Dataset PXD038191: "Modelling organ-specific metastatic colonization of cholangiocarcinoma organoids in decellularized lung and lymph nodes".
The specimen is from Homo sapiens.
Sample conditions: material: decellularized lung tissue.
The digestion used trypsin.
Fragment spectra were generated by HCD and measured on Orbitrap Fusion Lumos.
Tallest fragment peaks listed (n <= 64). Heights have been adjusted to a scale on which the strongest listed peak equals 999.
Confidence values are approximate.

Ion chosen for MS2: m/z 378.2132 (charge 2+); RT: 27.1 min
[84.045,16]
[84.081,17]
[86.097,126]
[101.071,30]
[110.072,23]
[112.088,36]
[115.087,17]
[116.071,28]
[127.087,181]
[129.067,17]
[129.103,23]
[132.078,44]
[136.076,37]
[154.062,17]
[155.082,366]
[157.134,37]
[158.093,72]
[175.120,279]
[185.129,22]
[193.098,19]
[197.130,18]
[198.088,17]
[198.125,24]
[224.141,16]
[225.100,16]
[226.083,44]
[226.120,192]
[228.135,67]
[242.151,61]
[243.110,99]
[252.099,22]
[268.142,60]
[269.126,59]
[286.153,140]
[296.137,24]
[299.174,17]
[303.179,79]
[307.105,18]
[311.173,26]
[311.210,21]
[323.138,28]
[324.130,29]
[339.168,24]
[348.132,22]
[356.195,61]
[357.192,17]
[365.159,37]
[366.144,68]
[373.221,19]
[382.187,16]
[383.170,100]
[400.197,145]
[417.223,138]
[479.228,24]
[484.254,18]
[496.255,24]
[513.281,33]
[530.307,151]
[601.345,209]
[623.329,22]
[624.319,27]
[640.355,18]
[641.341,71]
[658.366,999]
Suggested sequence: PGALNQR [near certain, 99%]
Molecular formula: C31H54N12O10 | Error: +4.3 ppm | Bonds covered: 6 of 6 | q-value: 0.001 | Protein match: Basement membrane-specific heparan sulfate proteoglycan core protein (HSPG2, P98160) | Protein positions: 654-660 | Protein's organism: Homo sapiens | Observed mass: 754.412 Da | Specificity: one end was not made by the enzyme | Order not fixed by the main ion series: none
Labelled peaks:
[84.045,16] <Q-NH3 immonium>
[84.081,17] <?>
[86.097,126] <L/I immonium>
[101.071,30] <Q immonium>
[110.072,23] <?>
[112.088,36] <R-NH3 immonium>
[115.087,17] <?>
[116.071,28] <?>
[127.087,181] <a2>
[129.067,17] <GA internal>
[129.103,23] <?>
[132.078,44] <?>
[136.076,37] <?>
[154.062,17] <?>
[155.082,366] <b2>
[157.134,37] <AL-CO internal>
[158.093,72] <y1-NH3>
[175.120,279] <y1>
[185.129,22] <AL internal>
[193.098,19] <?>
[197.130,18] <?>
[198.088,17] <?>
[198.125,24] <a3>
[224.141,16] <?>
[225.100,16] <?>
[226.083,44] <?>
[226.120,192] <b3>
[228.135,67] <LN internal>
[242.151,61] <GAL internal>
[243.110,99] <NQ internal>
[252.099,22] <?>
[268.142,60] <?>
[269.126,59] <?>
[286.153,140] <y2-NH3>
[296.137,24] <?>
[299.174,17] <ALN internal>
[303.179,79] <y2>
[307.105,18] <?>
[311.173,26] <?>
[311.210,21] <?>
[323.138,28] <?>
[324.130,29] <?>
[339.168,24] <?>
[348.132,22] <?>
[356.195,61] <LNQ internal>
[357.192,17] <?>
[365.159,37] <?>
[366.144,68] <?>
[373.221,19] <?>
[382.187,16] <?>
[383.170,100] <?>
[400.197,145] <y3-NH3>
[417.223,138] <y3>
[479.228,24] <?>
[484.254,18] <?>
[496.255,24] <?>
[513.281,33] <y4-NH3>
[530.307,151] <y4>
[601.345,209] <y5>
[623.329,22] <?>
[624.319,27] <?>
[640.355,18] <?>
[641.341,71] <y6-NH3>
[658.366,999] <y6>